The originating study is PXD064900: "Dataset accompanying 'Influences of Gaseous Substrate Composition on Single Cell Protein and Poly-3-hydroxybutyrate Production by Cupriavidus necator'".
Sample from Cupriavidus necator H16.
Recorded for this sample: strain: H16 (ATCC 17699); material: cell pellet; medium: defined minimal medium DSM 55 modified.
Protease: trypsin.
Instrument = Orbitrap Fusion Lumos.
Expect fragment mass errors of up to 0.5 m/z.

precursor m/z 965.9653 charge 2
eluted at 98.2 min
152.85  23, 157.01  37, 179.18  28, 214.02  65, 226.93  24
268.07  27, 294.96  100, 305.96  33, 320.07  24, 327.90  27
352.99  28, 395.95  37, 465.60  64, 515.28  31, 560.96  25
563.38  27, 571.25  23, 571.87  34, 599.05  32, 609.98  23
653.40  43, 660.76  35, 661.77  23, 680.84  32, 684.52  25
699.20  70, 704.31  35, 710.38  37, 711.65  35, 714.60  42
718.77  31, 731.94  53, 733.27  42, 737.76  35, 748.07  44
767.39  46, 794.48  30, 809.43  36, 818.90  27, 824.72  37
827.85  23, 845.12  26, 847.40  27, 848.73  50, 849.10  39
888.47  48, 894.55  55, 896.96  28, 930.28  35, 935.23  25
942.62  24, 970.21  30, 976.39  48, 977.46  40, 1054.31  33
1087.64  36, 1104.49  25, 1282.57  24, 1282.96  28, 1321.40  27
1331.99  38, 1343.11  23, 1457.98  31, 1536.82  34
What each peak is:
* 563.38 = y5
* 733.27 = y7 +IG
* 976.39 = y10 +GSV
* 1104.49 = y11 +Q
* 818.90 = y16 2+
* 294.96 = b2 +M(ox)M(ox)
* 395.95 = b3 +T
* 699.20 = b6 +SDT
Peptide: M(ox)M(ox)TSDTQQGSVIGAFVVK
ID confidence: fairly high, 90%
Theoretical neutral mass: 1929.9176 Da | Bond coverage: 7 of 17 | From protein: ABC-type transporter, periplasmic component: HAAT family (H16_A3630, Q0K5N4) | Position in protein: 148-165 | Observed mass: 1929.916 Da